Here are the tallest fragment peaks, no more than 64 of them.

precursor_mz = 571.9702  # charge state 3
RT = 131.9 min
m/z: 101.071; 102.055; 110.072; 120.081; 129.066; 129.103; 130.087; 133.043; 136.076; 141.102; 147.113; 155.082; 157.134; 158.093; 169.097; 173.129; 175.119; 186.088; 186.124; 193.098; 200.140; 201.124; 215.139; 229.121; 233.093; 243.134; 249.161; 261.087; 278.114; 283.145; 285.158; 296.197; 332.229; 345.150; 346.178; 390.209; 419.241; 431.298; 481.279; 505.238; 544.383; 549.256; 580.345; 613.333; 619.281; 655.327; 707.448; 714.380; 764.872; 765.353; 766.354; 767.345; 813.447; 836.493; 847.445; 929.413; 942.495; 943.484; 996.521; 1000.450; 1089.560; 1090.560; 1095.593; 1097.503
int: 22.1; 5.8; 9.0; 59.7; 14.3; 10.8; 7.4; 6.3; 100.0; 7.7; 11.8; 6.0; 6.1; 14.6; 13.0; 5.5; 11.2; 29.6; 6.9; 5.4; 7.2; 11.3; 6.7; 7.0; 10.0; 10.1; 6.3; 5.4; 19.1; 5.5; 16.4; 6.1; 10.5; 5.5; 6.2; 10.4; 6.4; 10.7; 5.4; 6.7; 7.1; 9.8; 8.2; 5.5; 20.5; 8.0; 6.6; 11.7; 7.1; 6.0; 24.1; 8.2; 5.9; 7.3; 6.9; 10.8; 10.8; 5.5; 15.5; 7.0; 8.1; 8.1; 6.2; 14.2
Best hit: YNIEVVC[Carbamidomethyl]EYIVK[Carbamidomethyl]K
Probability correct: 90%
Mods: carbamidomethylation on C7 and carbamidomethylation on K12; Chemical formula: C78H124N18O23S; Calculated mass: 1712.8807 Da; Explained intensity: 31%; Backbone bonds with an ion: 9 of 12; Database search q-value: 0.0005; Order not shown by the fragments: Y1-N2, I3-V5
Explained peaks: E immonium = 102.055 | y1-H2O = 129.103 | y1-NH3 = 130.087 | C(cam) immonium = 133.043 | Y immonium = 136.076 | y1 = 147.113 | b2-NH3 = 261.087 | b2 = 278.114 | y2 = 332.229 | y3 = 431.298 | y4 = 544.383 | y5 = 707.448 | y6 = 836.493 | y7 = 996.521 | y8 = 1095.593

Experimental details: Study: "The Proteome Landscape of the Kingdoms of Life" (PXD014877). Sample conditions: organism: Gallus gallus; fraction: high-pH fraction 7. The proteins had been digested by trypsin. Mass spectrometer: Q Exactive. Fragmentation method: HCD.